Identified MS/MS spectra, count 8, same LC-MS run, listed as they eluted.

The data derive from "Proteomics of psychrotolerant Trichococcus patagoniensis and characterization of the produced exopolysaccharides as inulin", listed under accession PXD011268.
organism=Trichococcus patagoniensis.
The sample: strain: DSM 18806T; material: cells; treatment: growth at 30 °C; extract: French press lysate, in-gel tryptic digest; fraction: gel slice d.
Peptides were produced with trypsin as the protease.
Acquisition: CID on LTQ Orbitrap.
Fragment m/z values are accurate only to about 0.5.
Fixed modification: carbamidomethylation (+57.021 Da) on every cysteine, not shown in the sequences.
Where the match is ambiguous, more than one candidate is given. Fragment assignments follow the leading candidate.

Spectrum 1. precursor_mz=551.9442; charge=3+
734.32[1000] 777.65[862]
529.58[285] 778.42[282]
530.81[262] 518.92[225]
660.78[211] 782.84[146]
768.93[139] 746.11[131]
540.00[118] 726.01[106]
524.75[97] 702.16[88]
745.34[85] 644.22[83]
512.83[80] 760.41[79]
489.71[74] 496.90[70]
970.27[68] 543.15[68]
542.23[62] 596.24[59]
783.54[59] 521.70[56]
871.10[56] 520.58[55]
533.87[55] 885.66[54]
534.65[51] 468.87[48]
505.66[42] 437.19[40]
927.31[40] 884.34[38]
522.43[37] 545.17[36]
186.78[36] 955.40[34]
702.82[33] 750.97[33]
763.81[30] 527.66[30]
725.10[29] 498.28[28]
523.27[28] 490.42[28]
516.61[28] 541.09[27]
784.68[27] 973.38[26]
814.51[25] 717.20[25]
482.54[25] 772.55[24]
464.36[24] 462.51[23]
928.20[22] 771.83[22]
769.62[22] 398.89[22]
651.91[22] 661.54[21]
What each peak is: 644.22 is y6; 734.32 is y13^2; 777.65 is y14^2 +S; 518.92 is y14^3; 768.93 is y14-H2O^2; 745.34 is y7 or b14-H2O^2
Interpretation: VSM(ox)ENGM(ox)KTVEVAVK (99%)

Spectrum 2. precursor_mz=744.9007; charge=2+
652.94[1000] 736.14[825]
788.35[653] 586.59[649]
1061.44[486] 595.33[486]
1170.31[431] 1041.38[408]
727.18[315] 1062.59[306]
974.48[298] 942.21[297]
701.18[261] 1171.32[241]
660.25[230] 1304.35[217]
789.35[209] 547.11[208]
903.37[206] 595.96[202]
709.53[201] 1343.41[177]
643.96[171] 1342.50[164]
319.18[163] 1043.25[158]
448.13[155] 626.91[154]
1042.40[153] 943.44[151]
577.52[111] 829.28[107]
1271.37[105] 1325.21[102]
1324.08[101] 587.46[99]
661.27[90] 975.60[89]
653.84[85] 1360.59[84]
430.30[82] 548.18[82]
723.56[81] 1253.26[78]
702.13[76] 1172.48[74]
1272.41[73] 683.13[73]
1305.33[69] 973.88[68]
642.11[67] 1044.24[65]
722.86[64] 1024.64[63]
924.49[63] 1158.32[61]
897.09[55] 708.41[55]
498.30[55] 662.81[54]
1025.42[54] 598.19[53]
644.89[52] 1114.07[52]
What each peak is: 319.18 is y3 +TAK; 448.13 is y4 +E; 547.11 is y5 +V; 660.25 is y6 +I; 788.35 is y7 +K; 903.37 is y8 +D; 974.48 is y9 +A; 1061.44 is y10 +S; 595.33 is y11^2 +Q; 1304.35 is y12 +D; 652.94 is y12^2; 709.53 is y13^2 +L; 701.18 is b7; 829.28 is b8 +K; 942.21 is b9 +I; 1041.38 is b10 +V; 1170.31 is b11 +E; 1271.37 is b12 +T; 1342.50 is b13 +A; 642.11 is y6-H2O; 498.30 is b5-NH3; 683.13 is b7-H2O; 924.49 is b9-H2O; 736.14 is precursor-H2O^2; 548.18 is y5+i; 661.27 is y6+i; 702.13 is b7+i; 789.35 is y7+i; 975.60 is y9+i; 1042.40 is b10+i; 1062.59 is y10+i; 1171.32 is b11+i; 1272.41 is b12+i; 1305.33 is y12+i
Interpretation: ALDQSADKIVETAK (99%)

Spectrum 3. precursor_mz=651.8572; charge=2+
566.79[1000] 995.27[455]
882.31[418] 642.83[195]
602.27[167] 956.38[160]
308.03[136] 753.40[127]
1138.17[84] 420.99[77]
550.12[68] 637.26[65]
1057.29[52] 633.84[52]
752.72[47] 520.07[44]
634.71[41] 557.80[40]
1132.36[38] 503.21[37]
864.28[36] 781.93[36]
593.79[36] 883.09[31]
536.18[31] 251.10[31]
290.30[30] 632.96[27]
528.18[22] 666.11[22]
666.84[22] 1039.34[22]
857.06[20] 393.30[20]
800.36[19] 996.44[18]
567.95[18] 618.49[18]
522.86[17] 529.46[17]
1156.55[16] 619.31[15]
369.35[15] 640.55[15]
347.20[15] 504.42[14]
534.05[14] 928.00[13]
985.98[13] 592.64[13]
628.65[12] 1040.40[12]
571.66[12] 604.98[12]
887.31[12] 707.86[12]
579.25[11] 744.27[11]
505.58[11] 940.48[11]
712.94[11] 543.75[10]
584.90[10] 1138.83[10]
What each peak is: 503.21 is y5; 666.11 is y6 +Y; 753.40 is y7 +S; 882.31 is y8 +E; 995.27 is y9 +L; 1132.36 is y10 +H; 566.79 is y10^2; 602.27 is y11^2 +A; 308.03 is b3 +VAH; 420.99 is b4 +L; 550.12 is b5 +E; 637.26 is b6 +S; 956.38 is b9 +YGV; 1057.29 is b10 +T; 864.28 is y8-H2O; 1039.34 is b10-H2O; 642.83 is precursor-H2O^2; 996.44 is y9+i; 1040.40 is b10-H2O+i
Interpretation: VAHLESYGVTVK (99%)

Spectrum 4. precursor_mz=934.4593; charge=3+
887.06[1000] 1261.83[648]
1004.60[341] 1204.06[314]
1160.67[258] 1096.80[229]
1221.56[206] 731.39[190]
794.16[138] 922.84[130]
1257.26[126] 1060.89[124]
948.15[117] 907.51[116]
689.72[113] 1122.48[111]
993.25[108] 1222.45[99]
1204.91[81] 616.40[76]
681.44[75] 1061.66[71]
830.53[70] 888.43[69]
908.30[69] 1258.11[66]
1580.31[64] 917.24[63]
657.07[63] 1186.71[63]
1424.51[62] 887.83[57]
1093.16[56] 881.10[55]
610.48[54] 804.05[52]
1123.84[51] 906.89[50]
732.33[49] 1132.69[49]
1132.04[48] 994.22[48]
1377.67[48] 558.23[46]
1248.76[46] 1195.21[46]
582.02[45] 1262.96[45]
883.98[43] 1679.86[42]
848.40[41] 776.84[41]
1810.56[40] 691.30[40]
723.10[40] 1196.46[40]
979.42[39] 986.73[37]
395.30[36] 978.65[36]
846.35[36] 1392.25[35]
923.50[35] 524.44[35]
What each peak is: 616.40 is y5; 731.39 is y6 +D; 830.53 is y7 +V; 993.25 is y8 +Y; 1122.48 is y9 +E; 1221.56 is y10 +V; 1377.67 is y12 +GV; 689.72 is y12^2; 804.05 is y14^2 +ND; 948.15 is y16^2 +CQ; 1004.60 is y17^2 +L; 1060.89 is y18^2 +L; 1096.80 is y19^2 +A; 1132.04 is y20^2 +A; 1160.67 is y21^2 +G; 1204.06 is y22^2 +S; 1261.83 is y23^2 +D; 887.06 is y24^3 +H; 395.30 is b4; 681.44 is b8; 794.16 is b9 +L; 907.51 is b10 +L; 1424.51 is b14; 1679.86 is b17 +GVV; 986.73 is b19^2 +EY; 732.33 is y6+i; 994.22 is y8+i; 1222.45 is y10+i
Interpretation: AAHDSGAALLCQNDGVVEYVDAKEIR (99%)

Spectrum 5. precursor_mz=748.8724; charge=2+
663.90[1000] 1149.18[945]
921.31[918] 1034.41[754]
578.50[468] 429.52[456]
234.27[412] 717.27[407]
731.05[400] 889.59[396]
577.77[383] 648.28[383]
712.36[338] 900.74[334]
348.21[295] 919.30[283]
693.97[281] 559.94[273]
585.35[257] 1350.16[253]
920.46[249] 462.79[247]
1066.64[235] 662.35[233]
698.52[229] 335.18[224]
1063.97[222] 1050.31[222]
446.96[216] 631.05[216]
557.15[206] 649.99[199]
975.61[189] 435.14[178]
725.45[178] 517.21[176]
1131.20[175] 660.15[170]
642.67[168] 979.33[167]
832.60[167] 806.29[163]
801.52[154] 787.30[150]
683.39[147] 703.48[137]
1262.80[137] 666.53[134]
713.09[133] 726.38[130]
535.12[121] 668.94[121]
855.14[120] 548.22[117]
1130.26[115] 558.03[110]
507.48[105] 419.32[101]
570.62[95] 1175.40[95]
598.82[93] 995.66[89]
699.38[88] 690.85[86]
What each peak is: 234.27 is y2 +SK; 348.21 is y3 +N; 446.96 is y4 +V; 806.29 is y7 +EVM; 921.31 is y8 +D; 1034.41 is y9 +I; 919.30 is b8; 1050.31 is b9 +M; 660.15 is y6-NH3; 435.14 is a4; 548.22 is a5
Interpretation: EYGLIDEVMVNSK (99%)

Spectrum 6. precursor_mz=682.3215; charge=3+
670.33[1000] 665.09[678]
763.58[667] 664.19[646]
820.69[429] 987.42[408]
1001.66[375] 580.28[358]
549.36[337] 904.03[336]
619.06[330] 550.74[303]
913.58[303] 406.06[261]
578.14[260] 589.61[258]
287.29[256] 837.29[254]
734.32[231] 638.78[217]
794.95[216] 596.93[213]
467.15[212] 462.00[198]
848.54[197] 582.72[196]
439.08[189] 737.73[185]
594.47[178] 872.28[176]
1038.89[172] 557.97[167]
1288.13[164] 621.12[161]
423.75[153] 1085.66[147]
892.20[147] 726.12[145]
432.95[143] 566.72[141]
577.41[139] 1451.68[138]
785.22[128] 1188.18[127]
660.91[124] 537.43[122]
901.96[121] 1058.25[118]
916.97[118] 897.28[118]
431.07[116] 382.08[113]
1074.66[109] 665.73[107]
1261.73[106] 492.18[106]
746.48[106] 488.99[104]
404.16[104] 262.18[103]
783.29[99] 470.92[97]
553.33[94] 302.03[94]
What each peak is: 262.18 is y2 +SR; 406.06 is y4 +GS; 537.43 is y5 +M; 594.47 is y6 +G; 872.28 is y8 +DY; 987.42 is y9 +D; 737.73 is y14^2; 901.96 is y18^2; 670.33 is b7; 783.29 is b8 +I; 1001.66 is b10 +FA; 1451.68 is b14; 820.69 is b16^2 +GM; 549.36 is y11-H2O^2; 553.33 is b6-H2O; 913.58 is b9-NH3
Interpretation: QNGTGLVIFAGDDYGMGSSR (99%)

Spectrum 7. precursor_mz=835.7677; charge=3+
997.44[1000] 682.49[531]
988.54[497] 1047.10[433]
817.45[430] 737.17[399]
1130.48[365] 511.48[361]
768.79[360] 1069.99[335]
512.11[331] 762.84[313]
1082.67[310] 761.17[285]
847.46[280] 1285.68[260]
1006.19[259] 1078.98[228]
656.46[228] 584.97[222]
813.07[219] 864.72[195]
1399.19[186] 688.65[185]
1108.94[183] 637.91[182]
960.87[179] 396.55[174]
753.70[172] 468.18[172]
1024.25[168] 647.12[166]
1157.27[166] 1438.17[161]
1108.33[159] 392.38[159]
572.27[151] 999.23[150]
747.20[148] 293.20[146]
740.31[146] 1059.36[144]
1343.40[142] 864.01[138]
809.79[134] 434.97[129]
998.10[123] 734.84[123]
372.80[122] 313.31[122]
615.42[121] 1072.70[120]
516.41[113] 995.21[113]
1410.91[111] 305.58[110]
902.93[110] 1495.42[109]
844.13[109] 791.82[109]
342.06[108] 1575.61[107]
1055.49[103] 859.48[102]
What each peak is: 516.41 is y4; 615.42 is y5 +V; 809.79 is y15^2; 997.44 is y18^2 +PYD; 1047.10 is y19^2 +V; 1082.67 is y20^2 +A; 342.06 is b3 +DIL; 512.11 is b5 +AV; 988.54 is b9; 1059.36 is b10 +A; 1157.27 is b22-H2O^2
Interpretation: DILAVPYDTAQVGYNNGVVNNLR (90%)

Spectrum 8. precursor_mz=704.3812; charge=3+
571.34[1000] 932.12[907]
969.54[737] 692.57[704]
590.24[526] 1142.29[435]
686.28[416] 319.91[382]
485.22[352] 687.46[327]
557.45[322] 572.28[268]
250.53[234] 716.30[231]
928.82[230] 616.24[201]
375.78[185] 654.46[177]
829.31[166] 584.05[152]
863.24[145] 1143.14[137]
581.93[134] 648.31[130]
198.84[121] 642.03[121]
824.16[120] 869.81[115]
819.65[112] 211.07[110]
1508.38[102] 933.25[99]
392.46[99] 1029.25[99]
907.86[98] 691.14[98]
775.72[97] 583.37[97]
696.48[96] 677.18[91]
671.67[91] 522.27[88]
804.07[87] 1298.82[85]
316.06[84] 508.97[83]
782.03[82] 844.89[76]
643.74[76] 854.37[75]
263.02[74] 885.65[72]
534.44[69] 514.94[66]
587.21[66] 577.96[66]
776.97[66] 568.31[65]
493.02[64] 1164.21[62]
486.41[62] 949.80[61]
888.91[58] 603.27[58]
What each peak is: 603.27 is y5; 716.30 is y6 +I; 969.54 is y9 +PGV; 485.22 is y9^2; 590.24 is y11^2 +PI; 654.46 is y12^2 +Q; 691.14 is b6; 804.07 is b7 +L; 932.12 is b8 +Q; 1029.25 is b9 +P; 514.94 is b9^2; 1142.29 is b10 +I; 571.34 is b10^2; 1508.38 is b14; 854.37 is y8-H2O; 933.25 is b8+i; 1143.14 is b10+i
Interpretation: LM(ox)EEDGLQPIPGVIPFIAR (90%)